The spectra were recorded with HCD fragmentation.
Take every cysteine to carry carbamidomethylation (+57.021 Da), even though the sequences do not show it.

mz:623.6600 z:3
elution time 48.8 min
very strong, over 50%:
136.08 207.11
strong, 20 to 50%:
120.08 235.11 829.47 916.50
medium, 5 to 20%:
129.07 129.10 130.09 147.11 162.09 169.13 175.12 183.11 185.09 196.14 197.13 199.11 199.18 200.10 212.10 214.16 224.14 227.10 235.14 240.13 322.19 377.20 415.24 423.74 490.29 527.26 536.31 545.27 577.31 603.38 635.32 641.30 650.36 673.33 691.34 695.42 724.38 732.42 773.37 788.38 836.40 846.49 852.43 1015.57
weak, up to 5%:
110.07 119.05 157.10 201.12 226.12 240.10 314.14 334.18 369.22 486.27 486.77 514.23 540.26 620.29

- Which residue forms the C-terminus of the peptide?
  It is lysine (K).

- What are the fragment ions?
  m/z 207.11: a2
m/z 136.08: imm(Y)
m/z 235.11: b2
m/z 916.50: y8
m/z 120.08: imm(F)
m/z 829.47: y7
m/z 129.10: y1-H2O
m/z 415.24: y7^2
m/z 603.38: y5
m/z 377.20: y3
m/z 227.10: int PE
m/z 490.29: y4
m/z 147.11: y1
m/z 732.42: y6
m/z 199.11: int PE-CO
m/z 673.33: b7-H2O
m/z 836.40: b8-H2O
m/z 185.09: int SP
m/z 691.34: b7
m/z 200.10: int AQ
m/z 130.09: y1-NH3
m/z 545.27: b6-H2O
m/z 1015.57: y9
m/z 157.10: int VG
m/z 314.14: int SPE
m/z 334.18: b3

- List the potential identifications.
  SFVGTAQYVSPELLTEK (prob. 0.99)